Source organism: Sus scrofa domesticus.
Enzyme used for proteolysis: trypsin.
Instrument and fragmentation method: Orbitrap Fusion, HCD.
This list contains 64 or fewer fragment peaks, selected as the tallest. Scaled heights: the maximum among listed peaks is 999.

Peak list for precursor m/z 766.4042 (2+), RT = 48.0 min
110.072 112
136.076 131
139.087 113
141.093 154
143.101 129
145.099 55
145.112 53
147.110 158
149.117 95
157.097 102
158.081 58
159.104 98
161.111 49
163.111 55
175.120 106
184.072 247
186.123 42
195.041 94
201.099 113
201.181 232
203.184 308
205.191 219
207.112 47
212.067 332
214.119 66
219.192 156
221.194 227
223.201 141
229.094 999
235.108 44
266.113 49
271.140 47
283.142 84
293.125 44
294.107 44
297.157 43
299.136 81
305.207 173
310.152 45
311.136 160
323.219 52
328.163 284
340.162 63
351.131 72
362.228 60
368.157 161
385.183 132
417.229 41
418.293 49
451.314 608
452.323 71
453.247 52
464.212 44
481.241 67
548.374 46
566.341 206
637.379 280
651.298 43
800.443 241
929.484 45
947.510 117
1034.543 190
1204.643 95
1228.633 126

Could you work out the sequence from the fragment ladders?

In neutral form, the 2+ precursor at m/z 766.4042 has a mass of 1530.794 Da.

Reading from the C-terminal end, the y series starts at water plus a proton (19.018):
y1 451.314: +432.296 = K(+304.21)
y2 566.341: +115.027 = D
y3 637.379: +71.038 = A
y4 800.443: +163.064 = Y
y5 947.510: +147.067 = F
y6 1034.543: +87.033 = S
y8 1204.643: +170.100 = perhaps A + V, or G + L/I (order unknown)
Subtract the last y ion from the whole peptide (MH+): 327.16 = residues not identified by this step

b series read N-terminus first; origin at a proton (1.007):
b2 229.094: +228.087 = perhaps M + P, or N + N (order unknown)
b3 328.163: +99.069 = V
b4 385.183: +57.020 = G

b 385.183 plus y 1034.543 differs from the neutral mass plus two protons by 113.08 = L/I

What the steps support is (228.087 Da)VGLSFYADK(+304.21); they leave the rest open. Leu and Ile weigh the same, so both are written L.

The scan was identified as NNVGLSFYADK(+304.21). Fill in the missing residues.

228.087 Da is NN, whose residues add up to 228.086.
Peptide mass: 1530.799 Da (calculated).

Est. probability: 99%
Labelled peaks: b2 at 229.094, y1 at 451.314, b2-17 at 212.067, b3 at 328.163, y3 at 637.379, y4 at 800.443, y2 at 566.341, y6 at 1034.543, b4-17 at 368.157, b3-17 at 311.136, b4 at 385.183, imm(Y) at 136.076, y5 at 947.510, a2 at 201.099, int VG at 157.097, y8 at 1204.643, b5-17 at 481.241, int NV at 214.119, int SF-28 at 207.112, int NVG at 271.140, b3-18 at 310.152, int SF at 235.108, int NV-28 at 186.123